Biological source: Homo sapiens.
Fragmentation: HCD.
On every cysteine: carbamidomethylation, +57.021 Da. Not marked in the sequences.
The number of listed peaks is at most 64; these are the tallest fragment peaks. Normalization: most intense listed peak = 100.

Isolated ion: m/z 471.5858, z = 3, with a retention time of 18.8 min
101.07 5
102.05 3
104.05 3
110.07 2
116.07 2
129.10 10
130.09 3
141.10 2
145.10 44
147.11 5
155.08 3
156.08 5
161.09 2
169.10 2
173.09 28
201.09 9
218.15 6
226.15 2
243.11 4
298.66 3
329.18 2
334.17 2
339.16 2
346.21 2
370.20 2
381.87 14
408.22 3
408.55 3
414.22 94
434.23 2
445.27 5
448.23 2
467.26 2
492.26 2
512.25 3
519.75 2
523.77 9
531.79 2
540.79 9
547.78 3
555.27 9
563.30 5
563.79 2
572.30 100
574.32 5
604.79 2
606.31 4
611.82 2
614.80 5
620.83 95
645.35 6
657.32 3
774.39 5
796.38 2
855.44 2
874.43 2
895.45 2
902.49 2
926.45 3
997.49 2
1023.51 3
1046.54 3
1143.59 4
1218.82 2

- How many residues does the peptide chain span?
  The peptide has 14 residues.

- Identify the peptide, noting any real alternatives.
  TAPPGSKEAEVQAK (99%)

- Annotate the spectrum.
  147.11 = y1, 218.15 = y2, 346.21 = y3, 445.27 = y4, 574.32 = y5, 645.35 = y6, 774.39 = y7, 902.49 = y8, 1046.54 = y10, 523.77 = y10++, 1143.59 = y11, 572.30 = y11++, 381.87 = y11+++, 620.83 = y12++, 414.22 = y12+++, 173.09 = b2, 129.10 = y1-H2O, 130.09 = y1-NH3, 329.18 = y3-NH3, 563.30 = y11-H2O++, 563.79 = y11-NH3++, 611.82 = y12-H2O++, 155.08 = b2-H2O, 145.10 = a2, 141.10 = AP-CO internal, 169.10 = AP internal, 201.09 = EA internal, 339.16 = PPGS internal, 467.26 = PPGSK internal, 101.07 = imm. Q, 102.05 = imm. E